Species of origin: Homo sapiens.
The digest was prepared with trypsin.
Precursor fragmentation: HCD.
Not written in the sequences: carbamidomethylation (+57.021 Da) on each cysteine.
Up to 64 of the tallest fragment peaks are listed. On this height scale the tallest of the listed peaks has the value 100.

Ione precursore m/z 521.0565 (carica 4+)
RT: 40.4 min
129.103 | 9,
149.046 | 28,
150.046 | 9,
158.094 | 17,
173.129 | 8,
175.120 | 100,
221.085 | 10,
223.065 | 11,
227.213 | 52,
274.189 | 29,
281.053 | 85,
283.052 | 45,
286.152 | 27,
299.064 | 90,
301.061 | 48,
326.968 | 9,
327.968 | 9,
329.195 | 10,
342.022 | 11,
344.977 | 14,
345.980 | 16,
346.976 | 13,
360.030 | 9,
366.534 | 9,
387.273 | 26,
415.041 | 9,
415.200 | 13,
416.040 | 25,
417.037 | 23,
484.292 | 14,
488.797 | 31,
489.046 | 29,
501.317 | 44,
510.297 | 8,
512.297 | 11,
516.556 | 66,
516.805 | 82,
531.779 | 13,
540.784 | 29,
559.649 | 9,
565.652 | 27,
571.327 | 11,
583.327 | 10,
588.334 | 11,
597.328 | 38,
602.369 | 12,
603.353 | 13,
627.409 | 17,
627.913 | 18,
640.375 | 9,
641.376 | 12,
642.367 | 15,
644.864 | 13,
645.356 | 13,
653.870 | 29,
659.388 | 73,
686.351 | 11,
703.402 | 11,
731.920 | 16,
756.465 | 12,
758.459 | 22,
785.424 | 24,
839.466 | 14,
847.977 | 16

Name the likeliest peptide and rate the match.
ERERQELRILVGTNLVR
Conf.: 99%
Next best: nothing close

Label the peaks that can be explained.
175.120  y1
274.189  y2
387.273  y3
501.317  y4
602.369  y5
659.388  y6
758.459  y7
627.409  y11++
488.797  y16++++
286.152  b2
415.200  b3
366.534  b8+++
847.977  b14++
565.652  b14+++
603.353  b15+++
158.094  y1-NH3
484.292  y4-NH3
641.376  y6-H2O
642.367  y6-NH3
540.784  b8-NH3++
597.328  b9-NH3++
653.870  b10-NH3++
703.402  b11-NH3++
731.920  b12-NH3++
839.466  b14-NH3++
516.556  parent-H2O++++
516.805  parent-NH3++++
489.046  y16++++ isotope
627.913  y11++ isotope